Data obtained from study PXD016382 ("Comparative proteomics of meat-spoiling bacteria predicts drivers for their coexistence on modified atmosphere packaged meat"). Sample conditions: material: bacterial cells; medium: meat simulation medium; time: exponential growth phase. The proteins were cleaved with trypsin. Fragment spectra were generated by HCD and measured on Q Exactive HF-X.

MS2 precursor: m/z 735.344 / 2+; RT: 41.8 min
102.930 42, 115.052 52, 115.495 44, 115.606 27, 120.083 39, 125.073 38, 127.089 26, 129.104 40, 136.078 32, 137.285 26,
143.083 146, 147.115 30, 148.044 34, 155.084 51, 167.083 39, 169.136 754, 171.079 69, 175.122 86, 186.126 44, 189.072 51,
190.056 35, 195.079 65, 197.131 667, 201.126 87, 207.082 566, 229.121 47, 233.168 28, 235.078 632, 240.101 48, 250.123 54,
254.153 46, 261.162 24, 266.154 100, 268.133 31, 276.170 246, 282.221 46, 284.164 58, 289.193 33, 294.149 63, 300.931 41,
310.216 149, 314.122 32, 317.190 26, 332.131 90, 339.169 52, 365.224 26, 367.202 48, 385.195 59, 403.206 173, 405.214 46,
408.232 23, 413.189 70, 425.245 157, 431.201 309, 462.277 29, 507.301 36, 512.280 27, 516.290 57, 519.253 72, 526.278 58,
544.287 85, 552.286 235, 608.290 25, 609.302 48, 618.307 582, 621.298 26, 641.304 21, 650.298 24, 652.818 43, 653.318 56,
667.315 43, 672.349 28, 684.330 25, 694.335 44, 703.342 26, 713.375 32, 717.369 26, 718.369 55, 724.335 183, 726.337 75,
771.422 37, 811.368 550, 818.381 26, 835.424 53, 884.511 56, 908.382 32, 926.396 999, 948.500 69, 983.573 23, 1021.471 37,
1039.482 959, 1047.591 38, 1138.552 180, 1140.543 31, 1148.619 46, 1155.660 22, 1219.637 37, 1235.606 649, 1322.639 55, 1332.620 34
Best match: M[Oxidation]SPVIDSGDFETR
Assignment confidence: very high, 99%
Modified residues: oxidation on M1; Formula: C61H96N16O24S; Theoretical neutral mass: 1468.6504 Da; Matched intensity: 81%; Cleavages seen: 12 of 12; Precursor neutral mass: 1468.673 Da
Assigned peaks:
120.083 immonium F
169.136 internal PV-CO
171.079 b2-CH4SO
175.122 y1
197.131 internal PV
201.126 internal ID-CO
207.082 a2
229.121 internal ID
235.078 b2
266.154 internal SPV-H2O
268.133 b3-CH4SO
276.170 y2
284.164 internal SPV
310.216 internal PVI
314.122 b3-H2O
332.131 b3
367.202 b4-CH4SO
403.206 a4
405.214 y3
413.189 b4-H2O
425.245 internal PVID
431.201 b4
512.280 internal PVIDS
516.290 a5
526.278 b5-H2O
544.287 b5
552.286 y4
609.302 y11-H2O++
618.307 y11++
641.304 b6-H2O
652.818 y12-H2O++
653.318 y12-H2O++ 13C
667.315 y5
703.342 precursor-CH4SO++
724.335 y6
726.337 precursor-H2O++
811.368 y7
908.382 y8-H2O
926.396 y8
1021.471 y9-H2O
1039.482 y9
1138.552 y10
1235.606 y11
1322.639 y12